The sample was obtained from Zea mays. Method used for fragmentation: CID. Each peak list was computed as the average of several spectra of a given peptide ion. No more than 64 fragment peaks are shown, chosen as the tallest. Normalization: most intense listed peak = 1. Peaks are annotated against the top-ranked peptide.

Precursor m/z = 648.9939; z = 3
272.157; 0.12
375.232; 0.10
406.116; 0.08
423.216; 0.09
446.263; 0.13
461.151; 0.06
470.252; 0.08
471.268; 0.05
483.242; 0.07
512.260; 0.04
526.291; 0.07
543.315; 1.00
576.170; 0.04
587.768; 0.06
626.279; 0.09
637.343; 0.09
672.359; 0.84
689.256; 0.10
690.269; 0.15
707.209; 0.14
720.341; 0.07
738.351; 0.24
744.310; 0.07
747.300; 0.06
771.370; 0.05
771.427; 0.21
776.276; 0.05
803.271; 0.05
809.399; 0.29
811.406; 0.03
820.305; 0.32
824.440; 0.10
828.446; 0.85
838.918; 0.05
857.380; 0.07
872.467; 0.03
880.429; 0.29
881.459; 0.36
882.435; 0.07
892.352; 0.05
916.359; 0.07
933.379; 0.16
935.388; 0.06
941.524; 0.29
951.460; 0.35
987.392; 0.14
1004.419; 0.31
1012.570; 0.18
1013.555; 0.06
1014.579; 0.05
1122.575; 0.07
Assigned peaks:
* 272.16 = y5++
* 375.23 = y3
* 406.12 = int(C[+57.0215]NM)
* 446.26 = y4
* 461.15 = int(WC[+57.0215]N)
* 471.27 = y9++
* 526.29 = y5-NH3
* 543.32 = y5
* 672.36 = y6
* 689.26 = b5
* 771.43 = y7
* 803.27 = b6-NH3
* 811.41 = y8-NH3
* 820.31 = b6
* 828.45 = y8
* 916.36 = b7-NH3
* 933.38 = b7
* 941.52 = y9
* 987.39 = b8-NH3
* 1004.42 = b8
* 1012.57 = y10
Top hit: LDWC[+57.0215]NMLALGVEPASIR - high
Mods: carbamidomethylation on C4; Chemical formula: C85H137N23O25S2; Calculated mass: 1943.9597 Da